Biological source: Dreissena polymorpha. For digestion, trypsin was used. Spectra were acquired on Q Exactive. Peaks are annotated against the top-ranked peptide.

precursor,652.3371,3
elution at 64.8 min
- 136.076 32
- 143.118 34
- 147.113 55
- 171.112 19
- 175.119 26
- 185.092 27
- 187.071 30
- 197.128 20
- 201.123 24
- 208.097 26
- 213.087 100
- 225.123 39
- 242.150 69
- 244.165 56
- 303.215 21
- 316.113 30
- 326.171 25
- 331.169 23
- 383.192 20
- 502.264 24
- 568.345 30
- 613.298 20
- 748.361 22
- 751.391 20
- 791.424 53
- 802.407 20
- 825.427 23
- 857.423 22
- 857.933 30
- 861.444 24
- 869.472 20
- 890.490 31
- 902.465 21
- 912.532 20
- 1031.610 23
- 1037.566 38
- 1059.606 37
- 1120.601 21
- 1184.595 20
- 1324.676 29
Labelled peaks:
ion	m/z
y1 +K	147.113
y7	791.424
y8 +V	890.490
y9 +F	1037.566
y10 +M[Oxidation]	1184.595
y13++ +IGF	751.391
y15++ +PD	857.423
b2 +IQ	242.150
y10-CH4SO	1120.601
y15-CH4SO++	825.427
b2-NH3	225.123
internal PDI	326.171
internal PDIG	383.192
Sequence: IQPDIGFM[Oxidation]FVNSSDKIK, 90%
Chemical formula: C88H139N21O27S
Calculated mass: 1953.9870 Da
Error: +1.3 ppm
Intensity explained: 36%
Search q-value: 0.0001
Organism: Dreissena polymorpha
Order not fixed by the main ion series: I1-Q2, P3-D4, I5-F7, N11-I16